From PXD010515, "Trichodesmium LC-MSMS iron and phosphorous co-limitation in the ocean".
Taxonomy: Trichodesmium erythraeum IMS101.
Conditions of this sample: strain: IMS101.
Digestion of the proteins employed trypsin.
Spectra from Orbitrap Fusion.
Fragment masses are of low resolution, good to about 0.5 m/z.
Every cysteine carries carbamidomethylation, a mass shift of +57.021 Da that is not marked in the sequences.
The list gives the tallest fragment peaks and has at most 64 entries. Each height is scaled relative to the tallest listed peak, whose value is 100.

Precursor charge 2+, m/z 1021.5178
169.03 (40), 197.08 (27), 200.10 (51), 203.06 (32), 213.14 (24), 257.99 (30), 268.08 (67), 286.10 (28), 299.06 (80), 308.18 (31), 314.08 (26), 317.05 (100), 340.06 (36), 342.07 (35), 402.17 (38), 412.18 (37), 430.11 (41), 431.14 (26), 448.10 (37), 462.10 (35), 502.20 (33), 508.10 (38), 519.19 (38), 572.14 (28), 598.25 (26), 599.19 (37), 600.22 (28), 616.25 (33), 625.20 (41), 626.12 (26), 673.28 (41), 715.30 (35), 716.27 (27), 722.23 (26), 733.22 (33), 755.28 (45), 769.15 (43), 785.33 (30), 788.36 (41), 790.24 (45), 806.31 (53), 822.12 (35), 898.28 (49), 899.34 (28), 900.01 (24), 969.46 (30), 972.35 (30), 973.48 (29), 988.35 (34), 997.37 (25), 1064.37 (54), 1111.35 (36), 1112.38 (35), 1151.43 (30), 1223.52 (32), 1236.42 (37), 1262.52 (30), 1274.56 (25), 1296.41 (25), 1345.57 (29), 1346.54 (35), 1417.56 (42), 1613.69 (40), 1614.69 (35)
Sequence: TTNLPVAAYNVSGEYAMIK
Estimated probability: 0.99
Mods: none
Elemental formula: C91H144N22O29S
Monoisotopic mass: 2041.0190 Da
Mass error: +1.0 ppm
Bond coverage: 10 of 18
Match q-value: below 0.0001
Protein: Delta-aminolevulinic acid dehydratase (Tery_4608, Q10VZ2)
Location: 273-291
Organism: Trichodesmium erythraeum
Order not fixed by the main ion series: P5-A7, S12-E14, A16-K19
Identified fragments:
- 203.06: b2
- 299.06: b3-H2O
- 317.05: b3
- 412.18: b4-H2O
- 430.11: b4
- 462.10: y4
- 598.25: a6
- 625.20: y5
- 673.28: y12^2
- 898.28: y8
- 899.34: y8 M+1
- 997.37: y9
- 1111.35: y10
- 1274.56: y11
- 1345.57: y12
- 1417.56: b14